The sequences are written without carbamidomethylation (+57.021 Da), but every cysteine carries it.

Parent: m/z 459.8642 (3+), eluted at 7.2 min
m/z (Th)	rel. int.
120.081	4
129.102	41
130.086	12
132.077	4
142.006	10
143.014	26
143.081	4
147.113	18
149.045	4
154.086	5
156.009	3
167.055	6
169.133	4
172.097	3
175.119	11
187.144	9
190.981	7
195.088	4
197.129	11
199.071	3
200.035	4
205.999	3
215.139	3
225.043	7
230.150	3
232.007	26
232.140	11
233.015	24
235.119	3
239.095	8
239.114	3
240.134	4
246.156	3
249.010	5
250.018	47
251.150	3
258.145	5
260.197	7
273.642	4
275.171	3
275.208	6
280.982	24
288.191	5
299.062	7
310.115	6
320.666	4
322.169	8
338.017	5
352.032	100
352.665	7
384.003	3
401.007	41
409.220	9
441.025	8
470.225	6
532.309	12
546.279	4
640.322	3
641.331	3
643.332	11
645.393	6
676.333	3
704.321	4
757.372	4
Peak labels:
mz,ion
175.119,y1
246.156,y2
273.642,y4^2+
322.169,y5^2+
409.220,y3
470.225,y8-NH3^2+
546.279,y4
643.332,y5
757.372,y6
Putative IDs:
1. NCM(+15.99)QANPHYAR | strong, 90%
Chemical formula: C55H84N20O18S2
Share of listed intensity explained: 9%
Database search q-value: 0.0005
Source protein: Cysteine-rich secretory protein LCCL domain-containing 1 (CRISPLD1, Q9H336)
Location: 421-431
Observed mass: 1376.571 Da

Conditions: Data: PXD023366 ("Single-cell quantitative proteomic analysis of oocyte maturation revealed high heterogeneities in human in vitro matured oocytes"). Sample organism: Homo sapiens. Single oocytes lysed in RapiGest, reduced with DTT, alkylated with iodoacetamide, digested with trypsin, desalted on StageTips; label-free LC-MS/MS on a Q Exactive HF. Conditions of this sample: material: oocyte (single cell); time: germinal vesicle stage; treatment: none (immature). The enzyme used for digestion was trypsin. The spectra come from Q Exactive HF, and fragmentation was by HCD.